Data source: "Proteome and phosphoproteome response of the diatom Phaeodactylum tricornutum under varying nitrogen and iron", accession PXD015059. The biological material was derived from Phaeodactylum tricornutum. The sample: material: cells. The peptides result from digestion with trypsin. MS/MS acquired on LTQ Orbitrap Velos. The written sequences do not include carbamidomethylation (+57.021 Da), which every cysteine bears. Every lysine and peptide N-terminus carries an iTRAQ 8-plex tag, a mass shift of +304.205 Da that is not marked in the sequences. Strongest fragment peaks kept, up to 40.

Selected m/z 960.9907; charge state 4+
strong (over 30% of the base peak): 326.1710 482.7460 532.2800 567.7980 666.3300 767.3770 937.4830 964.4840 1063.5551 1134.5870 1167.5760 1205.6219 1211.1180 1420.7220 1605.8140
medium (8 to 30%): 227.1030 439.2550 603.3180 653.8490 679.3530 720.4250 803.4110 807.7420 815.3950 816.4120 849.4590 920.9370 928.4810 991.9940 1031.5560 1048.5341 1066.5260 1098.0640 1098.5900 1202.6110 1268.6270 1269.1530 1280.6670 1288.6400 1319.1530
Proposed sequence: GGTSIEDVAATNPEVIFTQ[Deamidated]PIDITEGLTPEGAHR
Estimated probability: 95%
PTMs: deamidation on Q19
Theoretical neutral mass: 3839.9372 Da
Mass error: -0.9 ppm
Matched intensity: 68%
Cleavages seen: 17 of 33
Protein's organism: Phaeodactylum tricornutum
Neutral mass: 3839.934 Da
Residues whose order the peaks leave open: G1-I5, T11-N12, P13-E14, F17-Q19, P20-D22, G26-L27, P29-R34
Annotation: b7 964.4840, y22^2+ 1211.1180, y6 666.3300, int. PEV 326.1710, b8 1063.5551, y11 1167.5760, y9 937.4830, y15 1605.8140, b9 1134.5870, y7 767.3770, b10 1205.6219, b12 1420.7220, y19^2+ 1048.5341, y15^2+ 803.4110, y18^2+ 991.9940, b5 720.4250, y12 1280.6670, y10 1066.5260, int. PEVI 439.2550, int. PE 227.1030, y20^2+ 1098.0640, b6 849.4590, y22-NH3^2+ 1202.6110, y22^3+ 807.7420